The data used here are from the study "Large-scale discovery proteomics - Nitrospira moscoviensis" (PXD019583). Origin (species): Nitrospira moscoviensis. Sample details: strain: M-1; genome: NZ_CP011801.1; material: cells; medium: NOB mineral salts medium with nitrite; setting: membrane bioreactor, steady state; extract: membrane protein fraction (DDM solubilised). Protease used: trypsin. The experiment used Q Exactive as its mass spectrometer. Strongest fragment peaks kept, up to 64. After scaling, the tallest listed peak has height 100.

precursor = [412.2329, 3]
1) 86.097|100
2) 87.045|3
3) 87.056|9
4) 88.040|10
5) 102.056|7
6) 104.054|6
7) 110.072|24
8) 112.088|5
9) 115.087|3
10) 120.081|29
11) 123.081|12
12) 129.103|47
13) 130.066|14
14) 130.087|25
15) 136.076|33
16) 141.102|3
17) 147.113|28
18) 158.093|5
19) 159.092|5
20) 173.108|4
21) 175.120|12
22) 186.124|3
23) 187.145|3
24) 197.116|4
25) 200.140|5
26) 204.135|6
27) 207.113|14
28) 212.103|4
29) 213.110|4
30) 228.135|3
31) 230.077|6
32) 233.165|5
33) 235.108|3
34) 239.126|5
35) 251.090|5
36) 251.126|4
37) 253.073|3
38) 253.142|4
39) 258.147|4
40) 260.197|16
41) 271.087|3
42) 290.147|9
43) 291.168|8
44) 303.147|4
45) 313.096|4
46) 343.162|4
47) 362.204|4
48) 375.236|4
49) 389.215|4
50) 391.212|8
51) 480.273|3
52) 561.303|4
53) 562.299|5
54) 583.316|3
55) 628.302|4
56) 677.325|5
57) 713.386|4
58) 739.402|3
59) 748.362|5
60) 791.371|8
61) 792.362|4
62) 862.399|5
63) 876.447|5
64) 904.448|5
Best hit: AYRLEDNIIK
Match probability: 99%
Mods: none | Formula: C55H91N15O17 | Calculated monoisotopic mass: 1233.6717 Da | Precursor error: +4.2 ppm | Intensity explained: 57% | Bonds covered: 6 of 9 | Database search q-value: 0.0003 | Protein match: Small ribosomal subunit protein bS6 (rpsF, A0A0K2G8Z5) | Location: 78-87 | Organism: Nitrospira moscoviensis
Annotation: 86.10 L/I immonium, 87.06 N immonium, 88.04 D immonium, 102.06 E immonium, 112.09 R-NH3 immonium, 129.10 y1-H2O, 130.09 y1-NH3, 136.08 Y immonium, 147.11 y1, 187.15 y3^2+, 200.14 internal NI-CO, 207.11 a2, 228.14 internal NI, 230.08 internal DN, 235.11 b2, 260.20 y2, 343.16 internal DNI, 391.21 b3, 562.30 internal YRLE, 713.39 y6-H2O, 748.36 b6, 862.40 b7